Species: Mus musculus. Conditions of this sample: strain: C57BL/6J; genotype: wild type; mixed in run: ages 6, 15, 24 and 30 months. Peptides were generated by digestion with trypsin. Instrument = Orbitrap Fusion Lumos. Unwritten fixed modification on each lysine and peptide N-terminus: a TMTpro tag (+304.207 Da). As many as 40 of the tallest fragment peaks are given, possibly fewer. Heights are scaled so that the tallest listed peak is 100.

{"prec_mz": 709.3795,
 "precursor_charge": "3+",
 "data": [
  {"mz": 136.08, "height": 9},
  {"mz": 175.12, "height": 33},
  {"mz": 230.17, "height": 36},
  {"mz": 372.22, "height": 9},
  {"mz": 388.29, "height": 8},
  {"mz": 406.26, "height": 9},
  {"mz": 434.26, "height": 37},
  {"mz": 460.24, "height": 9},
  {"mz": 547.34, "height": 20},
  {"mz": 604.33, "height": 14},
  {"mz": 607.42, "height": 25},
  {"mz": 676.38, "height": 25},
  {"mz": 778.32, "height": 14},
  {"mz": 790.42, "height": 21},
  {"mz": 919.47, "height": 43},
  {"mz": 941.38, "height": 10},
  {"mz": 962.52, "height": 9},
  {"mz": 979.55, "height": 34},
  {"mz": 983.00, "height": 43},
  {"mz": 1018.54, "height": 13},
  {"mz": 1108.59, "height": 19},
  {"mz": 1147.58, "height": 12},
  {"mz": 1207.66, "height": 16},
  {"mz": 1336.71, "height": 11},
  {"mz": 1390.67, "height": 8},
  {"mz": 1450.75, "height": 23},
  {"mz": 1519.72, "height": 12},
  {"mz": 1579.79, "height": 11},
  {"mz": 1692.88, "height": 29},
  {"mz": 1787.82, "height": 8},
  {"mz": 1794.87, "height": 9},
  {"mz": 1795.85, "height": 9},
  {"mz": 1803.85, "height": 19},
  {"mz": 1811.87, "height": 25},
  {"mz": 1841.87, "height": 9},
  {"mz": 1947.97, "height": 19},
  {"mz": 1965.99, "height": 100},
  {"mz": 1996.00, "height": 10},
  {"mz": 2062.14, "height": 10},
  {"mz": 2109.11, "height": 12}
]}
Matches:
#1 ELENEVENEQ(+0.98)KR	moderate
#2 ELENEVEN(+0.98)EQKR	very weak
Positional isomers that this scan does not fully resolve.
Peak assignments (best match): 175.12 [y1], 607.42 [y2], 979.55 [y5], 1108.59 [y6], 1207.66 [y7], 604.33 [y7++], 1336.71 [y8], 1450.75 [y9], 1579.79 [y10], 1692.88 [y11], 434.26 [b1], 547.34 [b2], 676.38 [b3], 790.42 [b4], 919.47 [b5], 1018.54 [b6], 1147.58 [b7], 1390.67 [b9], 1519.72 [b10], 962.52 [y5-NH3], 406.26 [a1]